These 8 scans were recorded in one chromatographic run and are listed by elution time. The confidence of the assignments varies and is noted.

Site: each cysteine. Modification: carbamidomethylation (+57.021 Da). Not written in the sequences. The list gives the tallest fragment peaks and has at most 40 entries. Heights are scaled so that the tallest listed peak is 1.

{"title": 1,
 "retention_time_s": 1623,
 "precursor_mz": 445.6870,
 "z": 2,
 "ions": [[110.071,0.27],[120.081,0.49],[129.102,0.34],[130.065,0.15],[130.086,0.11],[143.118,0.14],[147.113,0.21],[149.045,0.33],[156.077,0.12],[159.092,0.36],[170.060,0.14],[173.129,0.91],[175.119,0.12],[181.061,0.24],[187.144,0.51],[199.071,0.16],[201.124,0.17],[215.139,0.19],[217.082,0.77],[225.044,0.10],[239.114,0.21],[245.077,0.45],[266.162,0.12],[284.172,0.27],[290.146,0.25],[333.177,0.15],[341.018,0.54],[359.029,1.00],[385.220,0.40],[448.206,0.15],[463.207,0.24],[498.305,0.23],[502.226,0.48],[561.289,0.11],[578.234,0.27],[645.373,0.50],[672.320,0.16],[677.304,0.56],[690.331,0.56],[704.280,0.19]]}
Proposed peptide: WSDPDDR (confidence 80%)
Fragment annotation:
  159.092 imm(W)
  175.119 y1
  290.146 y2
  502.226 y4
  704.280 y6

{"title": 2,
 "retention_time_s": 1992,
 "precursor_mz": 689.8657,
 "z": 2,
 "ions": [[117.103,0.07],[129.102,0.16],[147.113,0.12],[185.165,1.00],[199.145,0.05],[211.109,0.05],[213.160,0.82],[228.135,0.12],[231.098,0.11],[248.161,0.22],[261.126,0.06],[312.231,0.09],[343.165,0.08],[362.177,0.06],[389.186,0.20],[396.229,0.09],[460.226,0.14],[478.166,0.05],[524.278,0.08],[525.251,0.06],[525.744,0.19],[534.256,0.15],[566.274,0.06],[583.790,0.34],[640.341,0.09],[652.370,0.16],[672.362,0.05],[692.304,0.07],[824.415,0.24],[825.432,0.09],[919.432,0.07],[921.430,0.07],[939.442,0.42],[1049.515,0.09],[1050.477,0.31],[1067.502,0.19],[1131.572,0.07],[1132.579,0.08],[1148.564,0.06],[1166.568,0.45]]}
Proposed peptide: VIVQN(+0.98)GDKFETK (confidence 99%)
Mods: deamidation on N5
Precursor mass error: +2.1 ppm
Source protein: Cellular retinol-binding protein type II (rbp2a, Q8UVG6)
Residues the ladder does not order: G6-D7, F9-E10
Fragment annotation:
  129.102 y1-H2O
  147.113 y1
  185.165 a2
  213.160 b2
  228.135 internal VQ
  231.098 internal ET
  248.161 y2
  312.231 b3
  343.165 internal VQN(+0.98)
  524.278 y4
  525.251 y9-H2O^2+
  525.744 y9-NH3^2+
  534.256 y9^2+
  583.790 y10^2+
  640.341 y11^2+
  652.370 y5
  824.415 y7
  921.430 y8-H2O
  939.442 y8
  1050.477 y9-NH3
  1067.502 y9
  1131.572 b10
  1132.579 b10 13C
  1148.564 y10-H2O
  1166.568 y10

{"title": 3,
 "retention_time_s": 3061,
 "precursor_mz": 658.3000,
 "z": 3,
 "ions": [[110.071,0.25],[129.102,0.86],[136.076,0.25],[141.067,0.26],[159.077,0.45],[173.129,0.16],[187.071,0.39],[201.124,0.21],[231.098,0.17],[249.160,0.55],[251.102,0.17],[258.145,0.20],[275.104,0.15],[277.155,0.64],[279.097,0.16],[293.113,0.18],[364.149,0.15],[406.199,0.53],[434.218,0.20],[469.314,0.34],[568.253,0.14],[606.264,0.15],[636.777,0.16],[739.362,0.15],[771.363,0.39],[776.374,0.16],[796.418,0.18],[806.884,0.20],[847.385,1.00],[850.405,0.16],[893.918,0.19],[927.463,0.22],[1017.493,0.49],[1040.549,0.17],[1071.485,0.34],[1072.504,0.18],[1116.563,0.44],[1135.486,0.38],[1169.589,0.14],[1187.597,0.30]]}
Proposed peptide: GESSAGLVHPM(+15.99)DGIGDVCR (confidence 99%)
Mods: oxidation on M11
Precursor mass error: +0.2 ppm
Source protein: Alanine--glyoxylate aminotransferase (agxtb, Q6PHK4)
Peptide ends: one end was not made by the enzyme
Residues the ladder does not order: G1-E2, G6-V8, P10-D12, G13-I14, G15-D16, V17-R19
Fragment annotation:
  110.071 imm(H)
  159.077 a2
  187.071 b2
  434.218 y3
  568.253 y10^2+
  606.264 y5
  636.777 y11^2+
  739.362 y14-CH4SO^2+
  771.363 y14^2+
  776.374 y7
  806.884 y15^2+
  850.405 y16^2+
  893.918 y17^2+
  1071.485 y10-CH4SO
  1135.486 y10

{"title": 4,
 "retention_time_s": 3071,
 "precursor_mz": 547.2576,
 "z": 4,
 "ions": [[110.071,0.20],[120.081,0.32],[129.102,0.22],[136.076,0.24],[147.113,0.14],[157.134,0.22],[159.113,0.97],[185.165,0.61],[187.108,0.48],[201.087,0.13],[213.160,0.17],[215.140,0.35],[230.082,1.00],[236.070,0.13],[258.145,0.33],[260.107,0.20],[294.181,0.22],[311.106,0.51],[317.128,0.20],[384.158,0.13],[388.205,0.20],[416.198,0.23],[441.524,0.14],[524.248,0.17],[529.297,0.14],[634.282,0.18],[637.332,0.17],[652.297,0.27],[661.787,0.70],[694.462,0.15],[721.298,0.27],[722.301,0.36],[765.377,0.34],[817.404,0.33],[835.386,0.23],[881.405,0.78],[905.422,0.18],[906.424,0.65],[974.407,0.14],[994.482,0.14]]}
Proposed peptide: KYDGSTIVPGGHGSDYEEFK (confidence 90%)
Mods: none
Precursor mass error: +2.2 ppm
Source protein: Coactosin-like protein (cotl1, Q6PFT7)
Peptide ends: one end was not made by the enzyme
Residues the ladder does not order: K1-T6, P9-H12, G13-E18
Fragment annotation:
  110.071 imm(H)
  120.081 imm(F)
  129.102 y1-H2O
  136.076 imm(Y)
  147.113 y1
  294.181 y2
  441.524 y12^3+
  634.282 b6-H2O
  652.297 b6
  661.787 y12^2+
  765.377 b7
  881.405 y17-H2O^2+
  974.407 y8

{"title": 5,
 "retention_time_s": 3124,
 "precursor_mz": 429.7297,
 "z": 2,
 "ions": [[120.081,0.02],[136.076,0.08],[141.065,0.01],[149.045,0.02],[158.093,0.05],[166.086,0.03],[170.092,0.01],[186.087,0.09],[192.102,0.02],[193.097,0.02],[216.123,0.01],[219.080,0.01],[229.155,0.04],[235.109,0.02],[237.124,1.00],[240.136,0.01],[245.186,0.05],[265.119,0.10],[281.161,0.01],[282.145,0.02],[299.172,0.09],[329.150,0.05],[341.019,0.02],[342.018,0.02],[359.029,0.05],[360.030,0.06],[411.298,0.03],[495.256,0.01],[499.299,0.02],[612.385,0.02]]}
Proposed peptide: DMILNPR (confidence 60%)
Fragment annotation:
  158.093 y1-NH3
  219.080 a2
  499.299 y4
  612.385 y5

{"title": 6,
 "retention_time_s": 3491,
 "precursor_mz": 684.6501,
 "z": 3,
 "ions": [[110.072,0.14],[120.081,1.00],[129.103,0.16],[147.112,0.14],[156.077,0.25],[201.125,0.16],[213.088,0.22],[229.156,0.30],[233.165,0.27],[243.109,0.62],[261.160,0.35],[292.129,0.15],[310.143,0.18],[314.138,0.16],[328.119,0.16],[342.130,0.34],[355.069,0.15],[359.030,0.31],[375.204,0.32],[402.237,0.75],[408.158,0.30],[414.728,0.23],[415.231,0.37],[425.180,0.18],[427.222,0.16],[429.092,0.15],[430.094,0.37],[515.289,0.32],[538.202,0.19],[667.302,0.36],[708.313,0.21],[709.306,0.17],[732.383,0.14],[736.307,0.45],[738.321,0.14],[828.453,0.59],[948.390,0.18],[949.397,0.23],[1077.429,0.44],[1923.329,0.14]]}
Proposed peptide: RSCGSSTPDEFPTDIPGTK (confidence 90%)
Mods: only the fixed ones
Precursor mass error: +0.9 ppm
Source protein: Eukaryotic translation initiation factor 2 subunit 3 (eif2s3, F1QGW6)
Peptide ends: one end was not made by the enzyme
Residues the ladder does not order: R1-T7, P8-D9, P12-I15, P16-T18
Fragment annotation:
  120.081 imm(F)
  129.103 y1-H2O
  147.112 y1
  314.138 internal TPD
  342.130 internal PDE
  402.237 y4
  414.728 y8^2+
  427.222 internal PTDI
  708.313 a7
  736.307 b7
  828.453 y8
  948.390 b9
  1077.429 b10

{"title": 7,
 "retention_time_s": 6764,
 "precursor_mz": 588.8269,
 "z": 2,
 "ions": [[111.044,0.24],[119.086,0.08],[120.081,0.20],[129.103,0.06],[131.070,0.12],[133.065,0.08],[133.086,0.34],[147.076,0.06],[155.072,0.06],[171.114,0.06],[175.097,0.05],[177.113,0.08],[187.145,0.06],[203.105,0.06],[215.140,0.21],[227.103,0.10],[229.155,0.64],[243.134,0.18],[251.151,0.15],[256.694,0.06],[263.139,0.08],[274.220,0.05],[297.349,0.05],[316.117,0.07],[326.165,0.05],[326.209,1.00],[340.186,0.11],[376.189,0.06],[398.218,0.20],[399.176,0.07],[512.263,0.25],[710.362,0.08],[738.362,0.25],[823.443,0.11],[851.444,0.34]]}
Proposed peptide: IHFNPELPPL (confidence 99%)
Mods: none
Precursor mass error: +4.5 ppm
Source protein: Amine oxidase [flavin-containing] (mao, Q6NSN2)
Peptide ends: one end was not made by the enzyme
Residues the ladder does not order: I1-H2, P5-E6, P9-L10
Fragment annotation:
  120.081 imm(F)
  215.140 internal EL-CO
  227.103 internal PE
  229.155 y2
  243.134 internal EL
  251.151 b2
  326.209 y3
  340.186 internal PEL
  398.218 b3
  399.176 internal HFN
  512.263 b4
  710.362 a6
  738.362 b6
  823.443 a7
  851.444 b7

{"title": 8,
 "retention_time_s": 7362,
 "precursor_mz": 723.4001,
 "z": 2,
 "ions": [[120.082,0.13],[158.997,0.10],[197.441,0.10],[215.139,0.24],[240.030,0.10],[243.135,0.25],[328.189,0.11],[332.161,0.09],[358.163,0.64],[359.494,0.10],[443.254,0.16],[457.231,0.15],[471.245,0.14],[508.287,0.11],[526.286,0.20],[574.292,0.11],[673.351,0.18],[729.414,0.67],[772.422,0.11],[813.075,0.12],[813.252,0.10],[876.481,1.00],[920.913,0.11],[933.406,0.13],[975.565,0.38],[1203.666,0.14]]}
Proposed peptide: LEDLVFPSEIVGK (confidence 90%)
Mods: none
Precursor mass error: +3.0 ppm
Source protein: Small ribosomal subunit protein eS7 (rps7, P62084)
Peptide ends: one end was not made by the enzyme
Residues the ladder does not order: L1-E2, P7-K13
Fragment annotation:
  120.082 imm(F)
  215.139 a2
  243.135 b2
  328.189 internal DLV
  332.161 internal FPS
  358.163 b3
  443.254 a4
  457.231 internal EDLV
  471.245 b4
  526.286 internal PSEIV
  729.414 y7
  876.481 y8
  975.565 y9
  1203.666 y11

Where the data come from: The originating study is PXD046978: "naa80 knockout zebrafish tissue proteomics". Taxon: Danio rerio. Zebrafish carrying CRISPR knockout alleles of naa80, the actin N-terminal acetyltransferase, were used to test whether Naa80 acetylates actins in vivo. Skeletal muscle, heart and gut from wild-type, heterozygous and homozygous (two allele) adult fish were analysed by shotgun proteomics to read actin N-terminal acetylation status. Experimental condition: material: gut; genotype: wild type. Protease: trypsin. How were the spectra acquired? On Orbitrap Exploris 480, using HCD.